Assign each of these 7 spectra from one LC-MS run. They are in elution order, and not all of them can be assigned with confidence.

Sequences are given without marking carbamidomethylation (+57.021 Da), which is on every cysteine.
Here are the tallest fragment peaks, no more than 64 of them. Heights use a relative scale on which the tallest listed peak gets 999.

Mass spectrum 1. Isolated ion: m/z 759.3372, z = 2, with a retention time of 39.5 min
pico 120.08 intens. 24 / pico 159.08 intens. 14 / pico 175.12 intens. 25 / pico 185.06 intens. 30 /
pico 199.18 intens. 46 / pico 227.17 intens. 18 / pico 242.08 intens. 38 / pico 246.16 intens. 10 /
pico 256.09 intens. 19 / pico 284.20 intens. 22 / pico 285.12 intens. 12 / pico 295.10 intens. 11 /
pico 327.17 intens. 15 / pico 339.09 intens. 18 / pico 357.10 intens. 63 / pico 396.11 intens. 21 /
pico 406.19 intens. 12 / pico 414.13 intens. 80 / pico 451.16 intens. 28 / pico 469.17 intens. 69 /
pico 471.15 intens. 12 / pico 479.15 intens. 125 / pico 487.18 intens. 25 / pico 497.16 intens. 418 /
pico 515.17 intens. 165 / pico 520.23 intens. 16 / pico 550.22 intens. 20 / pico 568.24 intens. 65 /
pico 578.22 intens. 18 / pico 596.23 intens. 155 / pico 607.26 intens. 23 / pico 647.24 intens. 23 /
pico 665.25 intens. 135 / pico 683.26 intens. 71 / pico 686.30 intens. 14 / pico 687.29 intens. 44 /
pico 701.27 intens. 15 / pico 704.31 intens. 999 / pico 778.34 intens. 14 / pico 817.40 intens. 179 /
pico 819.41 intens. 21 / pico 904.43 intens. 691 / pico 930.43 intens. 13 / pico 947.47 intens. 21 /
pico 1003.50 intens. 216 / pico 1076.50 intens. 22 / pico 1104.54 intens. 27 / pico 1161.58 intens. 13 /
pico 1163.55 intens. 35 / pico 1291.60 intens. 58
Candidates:
  SN(-nh3)GDGTVSLPSNCAR (fair)
Assigned peaks: 175.12 is y1, 246.16 is y2, 406.19 is y3, 520.23 is y4, 607.26 is y5, 704.31 is y6, 817.40 is y7, 904.43 is y8, 1003.50 is y9, 1104.54 is y10, 1161.58 is y11, 185.06 is b2, 242.08 is b3, 357.10 is b4, 414.13 is b5, 515.17 is b6, 701.27 is b8, 686.30 is y6-H2O, 687.29 is y6-NH3, 339.09 is b4-H2O, 396.11 is b5-H2O, 497.16 is b6-H2O, 596.23 is b7-H2O, 683.26 is b8-H2O, 487.18 is a6, 159.08 is internal-GT

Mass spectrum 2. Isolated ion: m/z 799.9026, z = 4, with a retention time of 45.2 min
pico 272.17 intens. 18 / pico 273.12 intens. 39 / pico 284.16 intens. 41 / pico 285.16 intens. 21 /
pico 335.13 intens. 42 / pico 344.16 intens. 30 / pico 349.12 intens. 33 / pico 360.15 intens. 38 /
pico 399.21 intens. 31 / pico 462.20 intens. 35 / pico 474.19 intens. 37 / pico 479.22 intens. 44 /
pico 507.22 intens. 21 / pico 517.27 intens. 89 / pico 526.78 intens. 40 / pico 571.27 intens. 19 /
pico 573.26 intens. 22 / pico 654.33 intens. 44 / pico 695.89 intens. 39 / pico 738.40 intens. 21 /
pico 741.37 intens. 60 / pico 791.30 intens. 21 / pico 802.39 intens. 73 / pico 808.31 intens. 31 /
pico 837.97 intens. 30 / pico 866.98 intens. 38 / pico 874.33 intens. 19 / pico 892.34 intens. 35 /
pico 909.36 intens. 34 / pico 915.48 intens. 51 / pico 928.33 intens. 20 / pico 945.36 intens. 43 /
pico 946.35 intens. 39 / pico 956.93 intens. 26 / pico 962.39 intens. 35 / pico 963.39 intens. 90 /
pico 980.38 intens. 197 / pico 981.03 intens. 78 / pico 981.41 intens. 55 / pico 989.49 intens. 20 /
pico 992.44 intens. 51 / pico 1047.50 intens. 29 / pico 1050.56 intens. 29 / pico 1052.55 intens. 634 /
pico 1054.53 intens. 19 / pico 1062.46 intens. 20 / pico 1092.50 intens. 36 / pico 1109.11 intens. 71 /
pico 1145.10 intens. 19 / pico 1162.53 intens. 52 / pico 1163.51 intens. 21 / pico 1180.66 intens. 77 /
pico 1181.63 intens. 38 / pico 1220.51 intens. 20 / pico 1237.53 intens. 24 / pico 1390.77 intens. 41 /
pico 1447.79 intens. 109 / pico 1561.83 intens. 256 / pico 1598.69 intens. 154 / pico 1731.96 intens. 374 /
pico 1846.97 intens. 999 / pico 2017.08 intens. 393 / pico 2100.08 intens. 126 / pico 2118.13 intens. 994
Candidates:
  TANGYNSSNAVTGIN(deam)GINGPIKPTLSHSASPR (good)
Mods: deamidation on N15
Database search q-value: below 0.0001
Source protein: Uncharacterized protein (SMACR_08016, A0A8S8ZWG8)
Assigned peaks: 272.17 is y2, 517.27 is y5, 654.33 is y6, 741.37 is y7, 1052.55 is y10, 526.78 is y10^2, 1180.66 is y11, 1390.77 is y13, 695.89 is y13^2, 1447.79 is y14, 1561.83 is y15, 837.97 is y16^2, 1731.96 is y17, 1846.97 is y18, 2017.08 is y20, 2118.13 is y21, 1109.11 is y22^2, 344.16 is b4, 507.22 is b5, 909.36 is b9, 1237.53 is b13, 915.48 is y18-NH3^2, 2100.08 is y21-H2O, 1050.56 is y21-H2O^2, 892.34 is b9-NH3, 962.39 is b10-H2O, 963.39 is b10-NH3, 1062.46 is b11-NH3, 1162.53 is b12-H2O, 1163.51 is b12-NH3, 1220.51 is b13-NH3, 479.22 is a5, 273.12 is internal-SNA, 285.16 is internal-NAV, 335.13 is internal-NGY, 360.15 is internal-SSNA

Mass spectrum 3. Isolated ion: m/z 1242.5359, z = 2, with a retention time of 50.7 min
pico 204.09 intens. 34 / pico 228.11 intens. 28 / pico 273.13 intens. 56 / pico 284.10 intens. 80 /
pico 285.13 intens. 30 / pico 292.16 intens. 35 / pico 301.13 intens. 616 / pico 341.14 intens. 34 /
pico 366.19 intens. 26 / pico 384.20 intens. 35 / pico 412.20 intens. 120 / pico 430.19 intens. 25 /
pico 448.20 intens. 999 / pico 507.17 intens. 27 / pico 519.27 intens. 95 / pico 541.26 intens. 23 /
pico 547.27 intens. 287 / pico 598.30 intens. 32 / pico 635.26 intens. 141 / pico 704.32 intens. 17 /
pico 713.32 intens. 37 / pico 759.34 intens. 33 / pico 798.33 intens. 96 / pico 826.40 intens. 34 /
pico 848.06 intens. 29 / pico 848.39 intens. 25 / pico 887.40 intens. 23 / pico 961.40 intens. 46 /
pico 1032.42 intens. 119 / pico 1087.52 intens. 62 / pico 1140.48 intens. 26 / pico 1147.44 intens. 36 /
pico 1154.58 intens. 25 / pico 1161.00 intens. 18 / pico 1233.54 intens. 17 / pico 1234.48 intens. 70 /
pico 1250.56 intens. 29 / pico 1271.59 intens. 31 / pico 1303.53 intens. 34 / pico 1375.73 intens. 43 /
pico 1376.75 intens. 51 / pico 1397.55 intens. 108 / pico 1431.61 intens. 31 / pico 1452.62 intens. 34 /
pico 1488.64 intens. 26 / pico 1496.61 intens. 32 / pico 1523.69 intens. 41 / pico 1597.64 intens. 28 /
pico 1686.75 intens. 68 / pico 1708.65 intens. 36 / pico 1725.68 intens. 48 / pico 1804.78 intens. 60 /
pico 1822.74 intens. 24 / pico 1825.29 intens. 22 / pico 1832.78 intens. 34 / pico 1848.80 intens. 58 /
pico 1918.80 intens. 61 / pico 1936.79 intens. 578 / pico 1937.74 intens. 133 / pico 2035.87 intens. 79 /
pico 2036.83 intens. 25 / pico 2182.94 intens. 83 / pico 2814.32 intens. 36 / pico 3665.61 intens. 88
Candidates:
  YHFVPDQTVYSDAYYKGGSGDD (firm)
Mods: none
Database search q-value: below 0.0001
Source protein: FAS1 domain-containing protein (SMACR_01367, A0A8S8ZUV7)
Assigned peaks: 507.17 is y6, 635.26 is y7, 798.33 is y8, 961.40 is y9, 1032.42 is y10, 1147.44 is y11, 1234.48 is y12, 1397.55 is y13, 1496.61 is y14, 1597.64 is y15, 1161.00 is y21^2, 301.13 is b2, 448.20 is b3, 547.27 is b4, 759.34 is b6, 887.40 is b7, 1087.52 is b9, 1250.56 is b10, 1452.62 is b12, 1523.69 is b13, 1686.75 is b14, 1822.74 is y17-H2O, 430.19 is b3-H2O, 1832.78 is b15-NH3, 273.13 is a2, 519.27 is a4, 1233.54 is prec-H2O^2, 285.13 is internal-HF, 292.16 is internal-YK, 341.14 is internal-PDQ, 384.20 is internal-HFV, 541.26 is internal-PDQTV, 704.32 is internal-PDQTVY

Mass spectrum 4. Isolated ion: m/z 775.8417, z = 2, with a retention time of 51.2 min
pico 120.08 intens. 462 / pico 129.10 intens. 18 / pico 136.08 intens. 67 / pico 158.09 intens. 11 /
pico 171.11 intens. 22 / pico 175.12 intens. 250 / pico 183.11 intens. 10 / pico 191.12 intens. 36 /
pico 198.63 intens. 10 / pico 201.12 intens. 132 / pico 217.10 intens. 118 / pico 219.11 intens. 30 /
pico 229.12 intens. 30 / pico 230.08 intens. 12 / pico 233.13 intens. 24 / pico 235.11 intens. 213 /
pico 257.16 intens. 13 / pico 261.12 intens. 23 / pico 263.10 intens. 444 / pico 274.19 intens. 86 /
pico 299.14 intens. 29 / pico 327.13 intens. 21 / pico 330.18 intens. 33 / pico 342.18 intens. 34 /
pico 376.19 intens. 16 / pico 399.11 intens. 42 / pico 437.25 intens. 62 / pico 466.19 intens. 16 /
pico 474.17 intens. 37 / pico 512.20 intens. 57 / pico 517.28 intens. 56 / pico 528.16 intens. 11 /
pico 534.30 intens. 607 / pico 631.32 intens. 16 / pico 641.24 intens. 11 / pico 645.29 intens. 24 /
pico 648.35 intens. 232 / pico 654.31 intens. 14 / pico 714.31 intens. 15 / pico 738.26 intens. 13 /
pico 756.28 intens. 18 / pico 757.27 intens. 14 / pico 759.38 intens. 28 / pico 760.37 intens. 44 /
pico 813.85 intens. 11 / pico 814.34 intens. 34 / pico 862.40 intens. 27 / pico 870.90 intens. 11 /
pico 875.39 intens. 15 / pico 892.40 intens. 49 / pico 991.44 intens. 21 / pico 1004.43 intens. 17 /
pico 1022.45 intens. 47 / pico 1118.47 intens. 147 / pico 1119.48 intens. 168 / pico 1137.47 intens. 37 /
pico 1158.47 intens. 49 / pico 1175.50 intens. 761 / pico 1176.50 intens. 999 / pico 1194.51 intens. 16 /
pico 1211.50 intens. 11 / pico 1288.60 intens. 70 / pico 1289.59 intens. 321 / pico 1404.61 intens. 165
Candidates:
  FDIGD(-h2o)EDENPYVR (good)
Mods: dehydration on D5
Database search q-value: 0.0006
Source protein: DJ-1/PfpI domain-containing protein (SMACR_00892, A0A8S8ZPG9)
Assigned peaks: 175.12 is y1, 274.19 is y2, 437.25 is y3, 534.30 is y4, 648.35 is y5, 1118.47 is y9, 1175.50 is y10, 263.10 is b2, 376.19 is b3, 158.09 is y1-NH3, 257.16 is y2-NH3, 517.28 is y4-NH3, 631.32 is y5-NH3, 759.38 is y6-H2O, 875.39 is y7-NH3, 1004.43 is y8-NH3, 1158.47 is y10-NH3, 756.28 is b7-H2O, 235.11 is a2, 171.11 is internal-IG, 201.12 is internal-DI-CO, 229.12 is internal-DI, 233.13 is internal-PY-CO, 261.12 is internal-PY, 399.11 is internal-GD(-h2o)ED, 120.08 is imm F, 136.08 is imm Y, 1119.48 is y9+i, 1176.50 is y10+i

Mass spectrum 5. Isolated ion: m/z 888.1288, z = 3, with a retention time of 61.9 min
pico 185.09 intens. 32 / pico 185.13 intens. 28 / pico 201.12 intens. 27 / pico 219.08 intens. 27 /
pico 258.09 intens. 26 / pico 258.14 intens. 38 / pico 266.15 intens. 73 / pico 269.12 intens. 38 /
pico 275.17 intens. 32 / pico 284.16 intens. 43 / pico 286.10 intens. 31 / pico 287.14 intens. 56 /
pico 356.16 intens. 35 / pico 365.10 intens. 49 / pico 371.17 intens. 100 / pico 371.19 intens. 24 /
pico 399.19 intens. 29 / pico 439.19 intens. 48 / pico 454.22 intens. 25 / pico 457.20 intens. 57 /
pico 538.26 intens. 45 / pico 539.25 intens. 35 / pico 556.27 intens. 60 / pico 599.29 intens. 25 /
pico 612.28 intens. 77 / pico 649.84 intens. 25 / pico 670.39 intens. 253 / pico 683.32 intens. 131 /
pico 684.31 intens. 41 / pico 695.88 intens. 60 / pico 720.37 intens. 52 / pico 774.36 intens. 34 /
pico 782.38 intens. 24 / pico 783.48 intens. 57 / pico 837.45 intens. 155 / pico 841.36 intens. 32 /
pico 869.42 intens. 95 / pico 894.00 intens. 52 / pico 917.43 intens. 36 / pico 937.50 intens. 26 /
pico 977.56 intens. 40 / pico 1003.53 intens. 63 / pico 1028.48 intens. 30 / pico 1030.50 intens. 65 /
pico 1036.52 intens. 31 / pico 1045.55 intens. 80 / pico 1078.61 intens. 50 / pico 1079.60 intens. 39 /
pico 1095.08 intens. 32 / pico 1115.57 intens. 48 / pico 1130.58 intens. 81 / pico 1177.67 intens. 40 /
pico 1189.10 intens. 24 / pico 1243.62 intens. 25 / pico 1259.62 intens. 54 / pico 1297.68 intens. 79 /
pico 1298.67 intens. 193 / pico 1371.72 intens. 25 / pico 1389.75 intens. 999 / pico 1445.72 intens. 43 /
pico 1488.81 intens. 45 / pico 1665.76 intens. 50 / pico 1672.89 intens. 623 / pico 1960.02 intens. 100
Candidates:
  NATSTVESSLPSVPDVTGHLPQAVQK (good)
Mods: none
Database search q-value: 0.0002
Source protein: Uncharacterized protein (SMACR_06292, A0A8S8ZWH9)
Assigned peaks: 275.17 is y2, 670.39 is y6, 783.48 is y7, 977.56 is y9, 1078.61 is y10, 1177.67 is y11, 1389.75 is y13, 1488.81 is y14, 1672.89 is y16, 1960.02 is y19, 287.14 is b3, 258.14 is y2-NH3, 1371.72 is y13-H2O, 269.12 is b3-H2O, 356.16 is b4-H2O, 457.20 is b5-H2O, 556.27 is b6-H2O, 1036.52 is b21-H2O^2, 201.12 is internal-TV, 266.15 is internal-PSV-H2O, 284.16 is internal-PSV, 399.19 is internal-SVPD

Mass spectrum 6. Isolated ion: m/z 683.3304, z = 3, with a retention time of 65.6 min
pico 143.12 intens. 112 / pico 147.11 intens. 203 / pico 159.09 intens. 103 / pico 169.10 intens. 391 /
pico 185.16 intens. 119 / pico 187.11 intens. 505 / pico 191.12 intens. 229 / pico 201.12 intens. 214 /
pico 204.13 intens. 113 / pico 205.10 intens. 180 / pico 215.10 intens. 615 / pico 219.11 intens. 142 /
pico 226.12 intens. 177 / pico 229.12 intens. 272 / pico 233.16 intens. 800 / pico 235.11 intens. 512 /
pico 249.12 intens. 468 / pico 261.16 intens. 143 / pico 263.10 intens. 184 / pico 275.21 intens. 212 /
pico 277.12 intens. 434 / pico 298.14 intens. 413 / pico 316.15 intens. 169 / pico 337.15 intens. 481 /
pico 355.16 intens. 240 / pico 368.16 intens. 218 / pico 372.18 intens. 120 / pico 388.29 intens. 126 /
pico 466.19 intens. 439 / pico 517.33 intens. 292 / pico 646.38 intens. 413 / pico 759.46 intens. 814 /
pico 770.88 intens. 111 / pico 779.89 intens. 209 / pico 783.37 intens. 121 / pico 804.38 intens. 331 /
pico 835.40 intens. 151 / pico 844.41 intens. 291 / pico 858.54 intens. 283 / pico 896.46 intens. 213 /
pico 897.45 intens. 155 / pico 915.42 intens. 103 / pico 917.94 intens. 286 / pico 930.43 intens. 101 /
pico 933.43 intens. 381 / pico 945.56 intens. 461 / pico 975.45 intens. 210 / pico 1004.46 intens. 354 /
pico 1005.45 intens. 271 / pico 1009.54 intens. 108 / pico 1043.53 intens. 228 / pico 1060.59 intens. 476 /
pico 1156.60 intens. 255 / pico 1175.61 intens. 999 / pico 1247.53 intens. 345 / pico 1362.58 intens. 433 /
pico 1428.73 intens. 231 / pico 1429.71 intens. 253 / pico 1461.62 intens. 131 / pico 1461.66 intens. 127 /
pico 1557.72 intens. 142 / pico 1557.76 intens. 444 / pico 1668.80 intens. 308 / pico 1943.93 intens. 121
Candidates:
  VDFEEN(-nh3)GVDDSVLEELKK (fair)
Assigned peaks: 147.11 is y1, 275.21 is y2, 388.29 is y3, 517.33 is y4, 646.38 is y5, 759.46 is y6, 858.54 is y7, 945.56 is y8, 1060.59 is y9, 1175.61 is y10, 1428.73 is y13, 1557.76 is y14, 215.10 is b2, 770.88 is y14-NH3^2, 1668.80 is y15-H2O, 835.40 is y15-NH3^2, 187.11 is a2, 372.18 is internal-LEE

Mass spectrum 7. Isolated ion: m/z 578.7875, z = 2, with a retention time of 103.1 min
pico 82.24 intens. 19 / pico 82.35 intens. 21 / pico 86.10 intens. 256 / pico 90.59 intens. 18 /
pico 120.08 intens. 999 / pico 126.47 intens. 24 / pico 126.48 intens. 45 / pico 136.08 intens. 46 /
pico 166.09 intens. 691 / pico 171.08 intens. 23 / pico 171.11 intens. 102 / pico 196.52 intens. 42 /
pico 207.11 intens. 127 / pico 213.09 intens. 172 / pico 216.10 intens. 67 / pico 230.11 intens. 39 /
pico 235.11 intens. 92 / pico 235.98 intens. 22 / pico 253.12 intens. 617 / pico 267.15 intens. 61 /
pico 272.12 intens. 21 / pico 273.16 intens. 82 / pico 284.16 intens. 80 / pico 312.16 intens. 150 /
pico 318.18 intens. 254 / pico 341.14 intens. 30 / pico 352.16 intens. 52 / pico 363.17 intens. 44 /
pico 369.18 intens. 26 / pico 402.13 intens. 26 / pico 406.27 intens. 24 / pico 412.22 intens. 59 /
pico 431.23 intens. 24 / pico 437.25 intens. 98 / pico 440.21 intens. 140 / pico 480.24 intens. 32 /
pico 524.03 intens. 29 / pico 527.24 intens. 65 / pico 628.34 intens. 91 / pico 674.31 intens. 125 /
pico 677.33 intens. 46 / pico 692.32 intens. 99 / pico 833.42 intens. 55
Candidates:
  IGFFPDVGASF (firm)
Mods: none
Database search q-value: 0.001
Source protein: 3-hydroxyisobutyryl-CoA hydrolase (SMACR_02624, A0A8S9A3M2)
Assigned peaks: 166.09 is y1, 253.12 is y2, 480.24 is y5, 692.32 is y7, 171.11 is b2, 318.18 is b3, 677.33 is b6, 833.42 is b8, 235.11 is y2-H2O, 363.17 is y4-H2O, 674.31 is y7-H2O, 213.09 is internal-PD, 216.10 is internal-GAS, 272.12 is internal-DVG, 312.16 is internal-PDV, 352.16 is internal-GFF, 369.18 is internal-PDVG, 440.21 is internal-PDVGA, 527.24 is internal-PDVGAS, 86.10 is imm L/I, 120.08 is imm F

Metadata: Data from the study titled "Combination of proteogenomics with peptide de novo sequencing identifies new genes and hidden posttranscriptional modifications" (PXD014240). The analysed material came from Sordaria macrospora. Sample conditions: strain: R19027 (wild type); genotype: wild type; genome: PRJNA391581; material: mycelium; time: 7 days; medium: BMM liquid medium; method: trypsin digestion, pH 8. Digestion: trypsin.